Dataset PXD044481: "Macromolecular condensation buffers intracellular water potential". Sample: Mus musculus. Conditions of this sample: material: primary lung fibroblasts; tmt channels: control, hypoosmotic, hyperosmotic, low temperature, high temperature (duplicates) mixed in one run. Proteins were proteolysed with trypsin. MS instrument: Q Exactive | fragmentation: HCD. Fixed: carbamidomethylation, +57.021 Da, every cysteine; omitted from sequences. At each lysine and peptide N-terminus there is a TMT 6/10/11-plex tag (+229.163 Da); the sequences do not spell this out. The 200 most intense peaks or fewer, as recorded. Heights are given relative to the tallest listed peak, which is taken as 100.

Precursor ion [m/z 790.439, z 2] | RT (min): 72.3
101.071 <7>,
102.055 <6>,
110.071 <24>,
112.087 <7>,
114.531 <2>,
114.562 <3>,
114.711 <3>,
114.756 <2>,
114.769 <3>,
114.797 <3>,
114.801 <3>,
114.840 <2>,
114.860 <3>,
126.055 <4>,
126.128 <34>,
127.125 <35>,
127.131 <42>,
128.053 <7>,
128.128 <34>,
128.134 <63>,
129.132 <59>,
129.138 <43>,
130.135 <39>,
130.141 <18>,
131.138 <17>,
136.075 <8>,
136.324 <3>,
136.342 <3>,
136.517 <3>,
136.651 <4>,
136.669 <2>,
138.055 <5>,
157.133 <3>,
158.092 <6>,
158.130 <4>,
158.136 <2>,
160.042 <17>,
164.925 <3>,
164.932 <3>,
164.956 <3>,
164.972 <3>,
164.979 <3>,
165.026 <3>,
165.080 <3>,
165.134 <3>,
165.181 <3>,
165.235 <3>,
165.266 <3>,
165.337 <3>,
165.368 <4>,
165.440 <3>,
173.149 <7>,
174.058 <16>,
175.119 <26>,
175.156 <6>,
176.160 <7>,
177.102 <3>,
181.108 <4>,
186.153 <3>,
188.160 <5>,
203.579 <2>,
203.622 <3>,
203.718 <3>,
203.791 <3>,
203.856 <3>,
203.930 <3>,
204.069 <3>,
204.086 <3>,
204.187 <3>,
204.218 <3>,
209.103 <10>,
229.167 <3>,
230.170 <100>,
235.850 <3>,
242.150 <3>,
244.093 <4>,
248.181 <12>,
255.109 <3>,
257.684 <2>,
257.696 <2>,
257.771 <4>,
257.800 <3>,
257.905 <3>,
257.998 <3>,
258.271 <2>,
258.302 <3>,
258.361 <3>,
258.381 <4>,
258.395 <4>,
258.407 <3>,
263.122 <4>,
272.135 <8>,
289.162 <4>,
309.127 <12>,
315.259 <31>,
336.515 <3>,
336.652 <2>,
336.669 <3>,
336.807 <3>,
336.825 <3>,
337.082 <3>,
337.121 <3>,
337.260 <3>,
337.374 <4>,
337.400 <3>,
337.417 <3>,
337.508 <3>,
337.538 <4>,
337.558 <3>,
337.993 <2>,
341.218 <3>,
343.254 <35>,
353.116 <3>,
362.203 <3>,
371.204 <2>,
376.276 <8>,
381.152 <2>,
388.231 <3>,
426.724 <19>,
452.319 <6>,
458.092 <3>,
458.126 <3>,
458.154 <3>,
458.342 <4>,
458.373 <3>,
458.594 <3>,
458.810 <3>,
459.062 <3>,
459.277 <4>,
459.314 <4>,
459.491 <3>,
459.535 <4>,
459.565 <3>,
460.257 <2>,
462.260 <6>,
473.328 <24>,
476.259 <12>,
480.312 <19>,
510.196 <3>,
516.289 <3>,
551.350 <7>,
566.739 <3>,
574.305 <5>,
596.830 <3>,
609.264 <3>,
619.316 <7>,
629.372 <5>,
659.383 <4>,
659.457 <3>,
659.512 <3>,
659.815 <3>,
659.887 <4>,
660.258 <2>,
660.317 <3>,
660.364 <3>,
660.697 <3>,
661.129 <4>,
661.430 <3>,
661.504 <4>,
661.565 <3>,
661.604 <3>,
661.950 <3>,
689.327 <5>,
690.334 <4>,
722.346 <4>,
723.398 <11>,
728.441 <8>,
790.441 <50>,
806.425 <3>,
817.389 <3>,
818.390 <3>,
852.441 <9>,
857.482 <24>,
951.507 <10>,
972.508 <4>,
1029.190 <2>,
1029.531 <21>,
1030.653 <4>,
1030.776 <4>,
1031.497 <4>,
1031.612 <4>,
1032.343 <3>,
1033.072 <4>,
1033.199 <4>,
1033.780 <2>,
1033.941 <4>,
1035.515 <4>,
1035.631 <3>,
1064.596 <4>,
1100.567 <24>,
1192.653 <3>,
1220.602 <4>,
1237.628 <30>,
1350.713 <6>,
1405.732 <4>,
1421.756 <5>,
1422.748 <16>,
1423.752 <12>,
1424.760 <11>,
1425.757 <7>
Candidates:
1. IHAGDEVIQVNR (prob. 99%)
Calculated mass: 1578.8681 Da | Intensity explained: 62% | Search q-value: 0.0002 | Protein match: Connector enhancer of kinase suppressor of ras 3 (Cnksr3, Q8BMA3) | Species: Mus musculus | Order taken from the database: none
Peak identities:
* 175.119 = y1
* 289.162 = y2
* 388.231 = y3
* 516.289 = y4
* 629.372 = y5
* 728.441 = y6
* 857.482 = y7
* 972.508 = y8
* 1029.531 = y9
* 1100.567 = y10
* 1237.628 = y11
* 619.316 = y11 2+
* 343.254 = b1
* 480.312 = b2
* 551.350 = b3
* 723.398 = b5
* 852.441 = b6
* 426.724 = b6 2+
* 951.507 = b7
* 476.259 = b7 2+
* 1064.596 = b8
* 1192.653 = b9
* 596.830 = b9 2+
* 158.092 = y1-NH3
* 272.135 = y2-NH3
* 371.204 = y3-NH3
* 1220.602 = y11-NH3
* 315.259 = a1
* 452.319 = a2
* 790.441 = prec 2+
* 181.108 = int. HA-CO
* 209.103 = int. HA
* 242.150 = int. IQ
* 244.093 = int. AGD
* 341.218 = int. VIQ
* 381.152 = int. HAGD
* 101.071 = imm(Q)
* 102.055 = imm(E)
* 110.071 = imm(H)
* 112.087 = imm(R-NH3)
* 230.170 = tag ion
* 126.128 = reporter
* 127.125 = reporter
* 127.131 = reporter
* 128.128 = reporter
* 128.134 = reporter
* 129.132 = reporter
* 129.138 = reporter
* 130.135 = reporter
* 130.141 = reporter
* 131.138 = reporter